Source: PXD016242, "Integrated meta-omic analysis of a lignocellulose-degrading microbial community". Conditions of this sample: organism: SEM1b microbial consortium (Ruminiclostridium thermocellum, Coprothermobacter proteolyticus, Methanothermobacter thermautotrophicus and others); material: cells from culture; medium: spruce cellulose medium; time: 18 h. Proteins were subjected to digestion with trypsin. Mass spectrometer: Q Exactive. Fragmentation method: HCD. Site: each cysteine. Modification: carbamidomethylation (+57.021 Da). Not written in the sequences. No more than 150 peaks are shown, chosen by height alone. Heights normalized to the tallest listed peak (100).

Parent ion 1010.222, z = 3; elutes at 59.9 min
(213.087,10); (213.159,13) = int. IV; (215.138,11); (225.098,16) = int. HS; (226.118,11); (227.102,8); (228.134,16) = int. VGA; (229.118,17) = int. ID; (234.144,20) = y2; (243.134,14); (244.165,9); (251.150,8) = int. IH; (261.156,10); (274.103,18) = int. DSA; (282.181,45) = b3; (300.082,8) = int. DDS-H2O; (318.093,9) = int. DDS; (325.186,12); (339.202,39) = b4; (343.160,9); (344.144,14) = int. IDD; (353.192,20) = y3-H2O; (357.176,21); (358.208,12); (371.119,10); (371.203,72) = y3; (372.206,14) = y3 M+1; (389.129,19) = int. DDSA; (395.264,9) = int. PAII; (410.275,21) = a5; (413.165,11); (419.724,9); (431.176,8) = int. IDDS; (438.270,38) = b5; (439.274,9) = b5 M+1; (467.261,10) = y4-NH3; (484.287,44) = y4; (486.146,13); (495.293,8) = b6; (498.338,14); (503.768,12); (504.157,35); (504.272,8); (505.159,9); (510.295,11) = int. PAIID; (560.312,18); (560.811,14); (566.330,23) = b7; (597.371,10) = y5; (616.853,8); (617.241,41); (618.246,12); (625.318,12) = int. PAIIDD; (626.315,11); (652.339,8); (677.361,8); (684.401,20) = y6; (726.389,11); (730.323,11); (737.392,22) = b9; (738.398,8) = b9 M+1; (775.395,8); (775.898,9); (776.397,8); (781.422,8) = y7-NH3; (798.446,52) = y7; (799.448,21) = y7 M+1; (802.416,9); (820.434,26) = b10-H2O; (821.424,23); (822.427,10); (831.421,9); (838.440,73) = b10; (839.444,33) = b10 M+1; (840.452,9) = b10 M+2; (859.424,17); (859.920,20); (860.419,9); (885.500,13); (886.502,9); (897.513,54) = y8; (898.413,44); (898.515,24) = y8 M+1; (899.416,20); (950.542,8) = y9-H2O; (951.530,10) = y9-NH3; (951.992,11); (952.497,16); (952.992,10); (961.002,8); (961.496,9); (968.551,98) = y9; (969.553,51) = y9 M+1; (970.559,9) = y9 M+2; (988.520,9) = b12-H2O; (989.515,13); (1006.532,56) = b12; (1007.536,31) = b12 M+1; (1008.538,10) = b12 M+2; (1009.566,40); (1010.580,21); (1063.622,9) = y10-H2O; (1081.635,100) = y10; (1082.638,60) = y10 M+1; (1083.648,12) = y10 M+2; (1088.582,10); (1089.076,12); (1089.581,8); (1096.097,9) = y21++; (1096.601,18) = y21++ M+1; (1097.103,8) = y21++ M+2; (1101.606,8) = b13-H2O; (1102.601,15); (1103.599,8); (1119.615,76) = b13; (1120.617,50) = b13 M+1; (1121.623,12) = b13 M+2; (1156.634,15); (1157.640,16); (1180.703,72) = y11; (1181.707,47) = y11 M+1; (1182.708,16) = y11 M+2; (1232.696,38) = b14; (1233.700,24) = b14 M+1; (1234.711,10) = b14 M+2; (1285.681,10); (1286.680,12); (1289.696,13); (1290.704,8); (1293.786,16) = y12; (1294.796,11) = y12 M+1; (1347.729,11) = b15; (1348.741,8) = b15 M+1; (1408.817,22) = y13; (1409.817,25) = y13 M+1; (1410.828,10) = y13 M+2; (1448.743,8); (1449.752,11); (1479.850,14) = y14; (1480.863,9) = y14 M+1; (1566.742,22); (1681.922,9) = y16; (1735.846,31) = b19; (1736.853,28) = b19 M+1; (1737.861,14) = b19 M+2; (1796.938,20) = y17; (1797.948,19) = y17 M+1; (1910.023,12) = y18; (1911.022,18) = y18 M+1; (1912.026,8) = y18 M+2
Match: PAIGVGAGNTPAIIDDSADIVLAVNSIIHSK
Assignment confidence: almost certain
PTMs: none
Elemental formula: C133H222N36O44
Matched intensity: 70%
From protein: Aldehyde-alcohol dehydrogenase (Cthe_0423, A3DCI2)
Location: 214-244
Precursor neutral mass: 3027.644 Da
Residues the ladder does not order: P1-I3, G8-N9, P11-A12, D16-S17, S30-K31